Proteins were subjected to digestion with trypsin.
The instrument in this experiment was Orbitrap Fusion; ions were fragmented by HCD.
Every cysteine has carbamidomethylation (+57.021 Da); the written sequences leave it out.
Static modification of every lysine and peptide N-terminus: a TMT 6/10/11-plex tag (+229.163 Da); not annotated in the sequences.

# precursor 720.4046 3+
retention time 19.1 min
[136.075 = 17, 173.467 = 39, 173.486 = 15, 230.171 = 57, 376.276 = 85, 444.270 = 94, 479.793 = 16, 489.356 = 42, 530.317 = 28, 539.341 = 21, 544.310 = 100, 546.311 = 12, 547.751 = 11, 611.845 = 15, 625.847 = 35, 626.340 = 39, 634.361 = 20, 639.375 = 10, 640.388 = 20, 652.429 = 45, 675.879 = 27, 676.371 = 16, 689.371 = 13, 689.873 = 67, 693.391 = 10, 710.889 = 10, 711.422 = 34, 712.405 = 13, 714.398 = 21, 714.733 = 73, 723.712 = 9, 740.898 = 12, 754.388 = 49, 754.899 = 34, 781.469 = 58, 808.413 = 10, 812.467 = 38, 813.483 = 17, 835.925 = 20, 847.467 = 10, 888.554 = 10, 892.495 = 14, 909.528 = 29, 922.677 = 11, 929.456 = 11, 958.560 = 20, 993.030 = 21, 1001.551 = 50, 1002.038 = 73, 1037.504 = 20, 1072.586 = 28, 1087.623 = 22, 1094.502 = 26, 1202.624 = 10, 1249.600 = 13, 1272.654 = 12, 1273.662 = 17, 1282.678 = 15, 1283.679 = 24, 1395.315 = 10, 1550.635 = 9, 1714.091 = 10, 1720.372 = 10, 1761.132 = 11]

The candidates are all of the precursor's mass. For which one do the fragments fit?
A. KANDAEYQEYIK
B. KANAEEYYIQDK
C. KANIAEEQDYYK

Answer: A, KANDAEYQEYIK.

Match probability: 99%
Peak labels: [(136.075, "immonium Y"), (230.171, "tag ion"), (376.276, "y1"), (444.270, "b4++"), (479.793, "b5++"), (489.356, "y2"), (544.310, "b6++"), (625.847, "b7++"), (652.429, "y3"), (689.873, "b8++"), (714.398, "parent-H2O+++"), (714.733, "parent-NH3+++"), (754.388, "b9++"), (781.469, "y4"), (835.925, "b10++"), (892.495, "y5-NH3"), (909.528, "y5"), (958.560, "b5"), (1072.586, "y6"), (1087.623, "b6"), (1272.654, "y8"), (1273.662, "y8 iso1")]